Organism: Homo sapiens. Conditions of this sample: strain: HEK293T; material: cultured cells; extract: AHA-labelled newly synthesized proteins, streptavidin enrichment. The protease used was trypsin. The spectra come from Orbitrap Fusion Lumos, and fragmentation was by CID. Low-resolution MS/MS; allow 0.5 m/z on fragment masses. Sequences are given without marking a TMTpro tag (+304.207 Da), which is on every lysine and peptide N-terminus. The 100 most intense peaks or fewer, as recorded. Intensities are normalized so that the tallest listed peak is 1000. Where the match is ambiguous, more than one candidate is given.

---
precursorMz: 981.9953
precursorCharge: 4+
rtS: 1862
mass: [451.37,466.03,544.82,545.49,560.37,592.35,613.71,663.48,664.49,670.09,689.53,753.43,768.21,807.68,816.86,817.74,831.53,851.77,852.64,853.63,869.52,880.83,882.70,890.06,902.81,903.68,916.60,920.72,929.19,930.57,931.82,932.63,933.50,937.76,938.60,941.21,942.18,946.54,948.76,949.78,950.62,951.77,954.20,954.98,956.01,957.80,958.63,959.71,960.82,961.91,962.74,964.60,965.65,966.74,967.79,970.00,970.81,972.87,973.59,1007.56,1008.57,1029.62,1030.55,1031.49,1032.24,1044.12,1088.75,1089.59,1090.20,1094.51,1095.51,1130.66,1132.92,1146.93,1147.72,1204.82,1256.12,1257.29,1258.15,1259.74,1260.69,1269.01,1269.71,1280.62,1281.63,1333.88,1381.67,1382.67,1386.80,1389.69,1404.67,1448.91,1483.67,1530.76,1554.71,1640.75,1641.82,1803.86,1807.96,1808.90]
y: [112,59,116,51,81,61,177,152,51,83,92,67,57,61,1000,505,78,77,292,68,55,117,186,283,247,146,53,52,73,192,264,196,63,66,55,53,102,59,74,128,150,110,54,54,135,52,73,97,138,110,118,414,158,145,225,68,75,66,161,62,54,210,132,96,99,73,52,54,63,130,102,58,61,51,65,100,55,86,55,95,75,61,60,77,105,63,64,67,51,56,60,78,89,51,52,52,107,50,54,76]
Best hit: GTEAPAVVTEEEDDDEETAPPVIAPR[Deamidated]PDHTK
Match probability: 0.35
Lower-ranked matches: GTEAPAVVTEEEDDDEETAPPVIAPRPDHTK isolated at M+1 0.20
Either deamidation, or the instrument picked a heavier isotope.
Precursor neutral mass: 3923.952 Da
Peaks accounted for (first sequence): 451.37 (y1) | 689.53 (y3) | 852.64 (y13^2) | 967.79 (y15^2) | 1032.24 (y16^2) | 1089.59 (y17^2) | 1204.82 (y19^2) | 1333.88 (y21^2) | 1448.91 (y23^2) | 592.35 (b3) | 663.48 (b4) | 831.53 (b6) | 930.57 (b7) | 1029.62 (b8) | 1130.66 (b9) | 1259.74 (b10) | 931.82 (b15^2) | 816.86 (b13^2 or y12^2) | 664.49 (b4 iso1) | 1030.55 (b8 iso1) | 1260.69 (b10 iso1)